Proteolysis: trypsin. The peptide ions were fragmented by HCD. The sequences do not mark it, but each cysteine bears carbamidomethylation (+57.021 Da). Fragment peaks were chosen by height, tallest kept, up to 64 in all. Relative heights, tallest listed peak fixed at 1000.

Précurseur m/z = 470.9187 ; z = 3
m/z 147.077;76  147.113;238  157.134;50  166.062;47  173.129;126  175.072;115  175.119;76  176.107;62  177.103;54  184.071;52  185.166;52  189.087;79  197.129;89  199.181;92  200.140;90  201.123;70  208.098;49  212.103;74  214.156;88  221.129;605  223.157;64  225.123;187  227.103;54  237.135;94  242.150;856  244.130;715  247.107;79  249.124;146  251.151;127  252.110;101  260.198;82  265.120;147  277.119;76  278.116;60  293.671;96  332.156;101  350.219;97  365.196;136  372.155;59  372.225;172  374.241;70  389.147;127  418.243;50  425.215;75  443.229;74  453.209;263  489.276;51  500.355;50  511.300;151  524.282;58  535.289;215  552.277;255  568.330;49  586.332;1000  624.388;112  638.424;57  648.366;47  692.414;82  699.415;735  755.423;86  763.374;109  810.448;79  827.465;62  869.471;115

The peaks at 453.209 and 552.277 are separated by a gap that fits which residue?
Here the gap is 99.068, a match for valine (V) with its residue mass of 99.068.

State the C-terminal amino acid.
Glutamine, symbol Q.

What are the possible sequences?
DSIHVPNIYKPQ [0.99]

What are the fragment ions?
147.077 [y1], 244.130 [y2], 372.225 [y3], 535.289 [y4], 648.366 [y5], 453.209 [b4], 552.277 [b5], 763.374 [b7], 227.103 [y2-NH3], 175.072 [a2], 425.215 [a4], 524.282 [a5], 350.219 [IHV internal]

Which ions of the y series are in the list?
y1, y2, y3, y4 and y5.